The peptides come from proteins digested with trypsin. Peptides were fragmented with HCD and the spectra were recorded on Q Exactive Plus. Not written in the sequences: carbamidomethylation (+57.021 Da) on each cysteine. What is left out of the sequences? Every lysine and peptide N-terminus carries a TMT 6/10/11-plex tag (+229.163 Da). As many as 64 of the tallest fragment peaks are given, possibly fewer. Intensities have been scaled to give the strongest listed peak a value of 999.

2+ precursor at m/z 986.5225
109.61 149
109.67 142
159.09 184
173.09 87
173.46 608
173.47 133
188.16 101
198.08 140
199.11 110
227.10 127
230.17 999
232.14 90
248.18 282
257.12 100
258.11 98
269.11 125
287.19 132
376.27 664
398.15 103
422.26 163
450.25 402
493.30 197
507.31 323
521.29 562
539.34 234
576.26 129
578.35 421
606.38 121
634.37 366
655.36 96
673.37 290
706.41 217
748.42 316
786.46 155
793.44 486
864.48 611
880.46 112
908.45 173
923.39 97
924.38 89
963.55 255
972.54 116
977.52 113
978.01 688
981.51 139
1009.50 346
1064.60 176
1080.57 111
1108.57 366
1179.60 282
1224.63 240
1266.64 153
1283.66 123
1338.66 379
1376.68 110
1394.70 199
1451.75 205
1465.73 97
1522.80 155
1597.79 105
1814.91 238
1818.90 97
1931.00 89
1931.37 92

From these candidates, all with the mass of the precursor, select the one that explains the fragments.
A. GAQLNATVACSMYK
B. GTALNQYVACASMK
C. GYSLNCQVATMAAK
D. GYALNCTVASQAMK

D
For the b and y ions, the match counts are 3 for A, 5 for B, 4 for C and 24 for D.

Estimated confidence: 0.99
Annotation: y1 (376.27) | y2 (507.31) | y3 (578.35) | y4 (706.41) | y5 (793.44) | y6 (864.48) | y7 (963.55) | y8 (1064.60) | y9 (1224.63) | y10 (1338.66) | y11 (1451.75) | y12 (1522.80) | b1 (287.19) | b2 (450.25) | b3 (521.29) | b4 (634.37) | b5 (748.42) | b6 (908.45) | b7 (1009.50) | b8 (1108.57) | b9 (1179.60) | b10 (1266.64) | b11 (1394.70) | b12 (1465.73) | b11-18 (1376.68) | a2 (422.26) | a3 (493.30) | a4 (606.38) | a6 (880.46) | a7 (981.51) | a8 (1080.57) | parent-18^2 (977.52) | parent-17^2 (978.01) | intact tag (230.17)